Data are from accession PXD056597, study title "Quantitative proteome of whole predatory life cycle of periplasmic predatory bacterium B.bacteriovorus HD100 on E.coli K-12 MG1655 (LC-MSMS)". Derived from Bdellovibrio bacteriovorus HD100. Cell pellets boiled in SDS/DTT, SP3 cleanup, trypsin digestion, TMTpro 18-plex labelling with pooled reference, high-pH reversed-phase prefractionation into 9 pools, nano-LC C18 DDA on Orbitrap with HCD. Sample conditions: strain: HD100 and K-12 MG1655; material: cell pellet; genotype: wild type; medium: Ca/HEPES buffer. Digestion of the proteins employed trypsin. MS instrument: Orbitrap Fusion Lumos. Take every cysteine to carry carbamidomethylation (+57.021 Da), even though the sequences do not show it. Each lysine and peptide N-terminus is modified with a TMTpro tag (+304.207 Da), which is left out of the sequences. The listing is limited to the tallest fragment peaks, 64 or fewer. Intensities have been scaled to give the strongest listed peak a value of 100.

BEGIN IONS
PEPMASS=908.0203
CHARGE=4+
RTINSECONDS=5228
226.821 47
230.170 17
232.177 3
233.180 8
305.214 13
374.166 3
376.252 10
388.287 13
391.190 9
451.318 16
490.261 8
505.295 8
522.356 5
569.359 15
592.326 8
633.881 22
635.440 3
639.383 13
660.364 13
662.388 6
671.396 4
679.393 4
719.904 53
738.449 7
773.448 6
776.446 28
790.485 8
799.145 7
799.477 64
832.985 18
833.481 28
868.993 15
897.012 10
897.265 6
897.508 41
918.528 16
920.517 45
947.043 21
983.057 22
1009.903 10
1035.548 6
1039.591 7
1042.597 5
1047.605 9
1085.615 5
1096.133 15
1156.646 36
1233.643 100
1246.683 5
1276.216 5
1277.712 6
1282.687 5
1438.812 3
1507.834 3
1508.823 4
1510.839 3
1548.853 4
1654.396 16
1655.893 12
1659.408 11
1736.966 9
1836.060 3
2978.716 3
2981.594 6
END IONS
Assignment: AESLKEGDILEVAKPTDFLGIVSER
Confidence: secure, 99%
Next best: none found
Matched intensity: 67%
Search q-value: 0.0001
Protein: ABC transporter substrate binding protein (Bd3413, Q6MHX1)
Neutral mass: 3628.052 Da
Residues the ladder does not order: L4-K5, P15-T16, G20-I21, S23-R25
Annotated peaks: whole tag at 305.21, y3-NH3 at 374.17, b1 at 376.25, y3 at 391.19, y4 at 490.26, b2 at 505.30, b5²⁺ at 569.36, b3 at 592.33, b6²⁺ at 633.88, y6 at 660.36, b7²⁺ at 662.39, b8²⁺ at 719.90, y7 at 773.45, b9²⁺ at 776.45, b14³⁺ at 799.48, b10²⁺ at 832.99, y12²⁺ at 833.48, y13²⁺ at 868.99, b11²⁺ at 897.51, y14²⁺ at 918.53, y8 at 920.52, b12²⁺ at 947.04, y15²⁺ at 983.06, y9 at 1035.55, y16²⁺ at 1039.59, y17²⁺ at 1096.13, y11 at 1233.64, y20²⁺ at 1246.68, b8 at 1438.81, y22-NH3²⁺ at 1510.84, y13 at 1736.97, y14 at 1836.06